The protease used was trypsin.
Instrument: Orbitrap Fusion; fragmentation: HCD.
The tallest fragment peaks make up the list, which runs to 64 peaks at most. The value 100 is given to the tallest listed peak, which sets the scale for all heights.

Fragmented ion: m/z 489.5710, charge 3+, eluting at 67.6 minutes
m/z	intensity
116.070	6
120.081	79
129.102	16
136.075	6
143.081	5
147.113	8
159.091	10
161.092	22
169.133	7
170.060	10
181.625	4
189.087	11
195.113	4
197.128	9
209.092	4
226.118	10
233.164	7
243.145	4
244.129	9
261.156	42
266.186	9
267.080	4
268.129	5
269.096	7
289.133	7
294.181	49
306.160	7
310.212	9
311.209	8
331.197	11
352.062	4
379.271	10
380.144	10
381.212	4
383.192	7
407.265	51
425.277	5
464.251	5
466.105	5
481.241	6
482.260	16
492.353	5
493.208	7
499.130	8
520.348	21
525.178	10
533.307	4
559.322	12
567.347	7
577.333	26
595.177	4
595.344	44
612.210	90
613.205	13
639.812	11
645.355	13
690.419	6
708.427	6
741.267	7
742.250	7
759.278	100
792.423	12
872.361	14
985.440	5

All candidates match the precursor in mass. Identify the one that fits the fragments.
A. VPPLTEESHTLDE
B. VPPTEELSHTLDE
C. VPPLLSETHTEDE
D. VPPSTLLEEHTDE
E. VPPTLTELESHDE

D.

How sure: very high
Identified fragments: 759.278 y6, 380.144 y6 2+, 872.361 y7 +L, 985.440 y8 +L, 197.128 b2 +VP, 294.181 b3 +P, 381.212 b4 +S, 482.260 b5 +T, 595.344 b6 +L, 708.427 b7 +L, 741.267 y6-H2O, 464.251 b5-H2O, 577.333 b6-H2O, 690.419 b7-H2O, 169.133 a2, 266.186 a3, 567.347 a6, 383.192 int(PPST)